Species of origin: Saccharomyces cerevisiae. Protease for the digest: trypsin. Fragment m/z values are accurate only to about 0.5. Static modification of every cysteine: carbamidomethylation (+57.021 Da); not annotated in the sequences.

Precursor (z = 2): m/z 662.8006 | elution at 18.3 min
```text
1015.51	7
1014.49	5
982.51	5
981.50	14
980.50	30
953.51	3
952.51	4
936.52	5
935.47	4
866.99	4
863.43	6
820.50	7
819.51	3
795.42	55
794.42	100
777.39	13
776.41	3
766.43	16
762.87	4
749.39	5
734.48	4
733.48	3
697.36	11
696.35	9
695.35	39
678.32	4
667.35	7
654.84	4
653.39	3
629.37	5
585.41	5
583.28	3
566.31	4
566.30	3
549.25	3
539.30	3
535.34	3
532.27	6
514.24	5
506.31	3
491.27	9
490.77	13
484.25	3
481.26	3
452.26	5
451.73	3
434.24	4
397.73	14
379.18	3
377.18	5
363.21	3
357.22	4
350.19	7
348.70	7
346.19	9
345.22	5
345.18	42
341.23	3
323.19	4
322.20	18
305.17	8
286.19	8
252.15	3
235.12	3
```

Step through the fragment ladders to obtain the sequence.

The neutral mass calculated from the precursor m/z 662.8006 and charge 2+ is 1323.587 Da.

From the N-terminus, the b series, with one proton (1.007) as its origin:
b2 252.15: +251.14 = a gap consistent with H + N
b4 452.26: +200.11 = a gap consistent with A + E, or L/I + S, or T + V
b5 566.31: +114.05 = N
b6 695.35: +129.04 = E
b7 794.42: +99.07 = V
b8 980.50: +186.08 = W
Remaining mass between the last b ion and MH+ - H2O: 326.08 = maybe Y + Y

Reading, N- to C-terminus: [251.14 Da][200.11 Da]NEVW[326.08 Da] (unresolved stretches are given as masses).

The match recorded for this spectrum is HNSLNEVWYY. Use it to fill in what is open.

HN accounts for the 251.14 gap (calc. 251.102).
SL accounts for the 200.11 gap (calc. 200.116).
YY accounts for the 326.08 gap (calc. 326.127).
Its calculated mass is 1323.588 Da, and the precursor gives 1323.587.

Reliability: high
Fragment assignments: 345.18: y2; 252.15: b2; 452.26: b4; 566.31: b5; 695.35: b6; 794.42: b7; 397.73: b7(2+); 980.50: b8; 490.77: b8(2+); 235.12: b2-NH3; 322.20: b3-NH3; 434.24: b4-H2O; 549.25: b5-NH3; 678.32: b6-NH3; 776.41: b7-H2O; 777.39: b7-NH3; 766.43: a7; 696.35: b6 13C; 795.42: b7 13C; 981.50: b8 13C